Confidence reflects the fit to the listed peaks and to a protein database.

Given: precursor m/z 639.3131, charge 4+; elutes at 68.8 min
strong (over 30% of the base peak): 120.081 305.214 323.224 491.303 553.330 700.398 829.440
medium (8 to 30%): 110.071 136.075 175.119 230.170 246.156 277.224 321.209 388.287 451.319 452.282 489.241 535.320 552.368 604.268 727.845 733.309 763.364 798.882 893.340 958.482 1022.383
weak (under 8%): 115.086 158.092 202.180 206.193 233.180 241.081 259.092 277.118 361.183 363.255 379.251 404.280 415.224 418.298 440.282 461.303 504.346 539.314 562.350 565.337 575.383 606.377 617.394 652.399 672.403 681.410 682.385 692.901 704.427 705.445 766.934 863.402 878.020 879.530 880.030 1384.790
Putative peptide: [TMTpro]-FTFEEAAK[TMTpro]EC[Carbamidomethyl]EN[Deamidated]QDAR (98%)
Calculated mass: 2553.2303 Da
Explained intensity: 51%
Cleavages seen: 15 of 15
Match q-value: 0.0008
From protein: Versican core protein (VCAN, P13611)
Position in protein: 261-276
Species: Homo sapiens
Precursor neutral mass: 2553.223 Da
Ions assigned:
imm. F	120.08
b_4+	829.44
b_2+	553.33
intact tag	305.21
b_3+	700.40
y_2+	246.16
y_4+	489.24
b_1+	452.28
y_5+	604.27
y_1+	175.12
b_2-H2O+	535.32
y_6+	733.31
b_5+	958.48
y_10++	763.36
y_9++	727.85
y_8+	1022.38
y_7+	893.34
y_11++	798.88
internal EE	259.09
internal EE-H2O	241.08
internal FE	277.12
y_12++	863.40
internal K[TMTpro]E	562.35
a_3+	672.40
internal AAK[TMTpro]	575.38
internal AK[TMTpro]	504.35
b_3-H2O+	682.39
b_8++	766.93
internal EAAK[TMTpro]	704.43
y_3+	361.18
y_1-NH3+	158.09

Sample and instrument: This sample is of Homo sapiens origin. Proteolysis was carried out with trypsin. Mass spectrometer: Orbitrap Exploris 480. Fragmentation method: HCD.